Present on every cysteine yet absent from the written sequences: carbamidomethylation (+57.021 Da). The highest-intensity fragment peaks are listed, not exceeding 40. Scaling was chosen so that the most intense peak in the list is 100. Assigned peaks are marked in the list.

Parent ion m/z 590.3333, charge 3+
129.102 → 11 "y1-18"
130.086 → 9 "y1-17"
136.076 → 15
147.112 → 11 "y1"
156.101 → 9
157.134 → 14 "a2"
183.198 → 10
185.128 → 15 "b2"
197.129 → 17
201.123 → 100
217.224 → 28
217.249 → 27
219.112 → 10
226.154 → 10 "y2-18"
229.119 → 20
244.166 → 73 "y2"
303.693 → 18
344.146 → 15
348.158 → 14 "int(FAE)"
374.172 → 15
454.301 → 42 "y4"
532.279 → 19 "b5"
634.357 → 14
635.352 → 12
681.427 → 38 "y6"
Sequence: IAFAEISDQLNLPIPK
Chance of being right: 90%
Next best: none
Formula: C82H133N19O24
Intensity explained: 45%
Backbone bonds with an ion: 6 of 15
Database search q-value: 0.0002
Protein: ATP-grasp domain-containing protein (IGS65_007910, A0AAX1K1I8)
Protein positions: 115-130
Organism: Streptococcus mutans

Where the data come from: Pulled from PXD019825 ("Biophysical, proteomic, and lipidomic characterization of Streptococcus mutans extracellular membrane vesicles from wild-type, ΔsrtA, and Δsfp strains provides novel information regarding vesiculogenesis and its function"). Derived from Streptococcus mutans serotype C. Protein cleavage by trypsin. Acquisition was done on Q Exactive HF.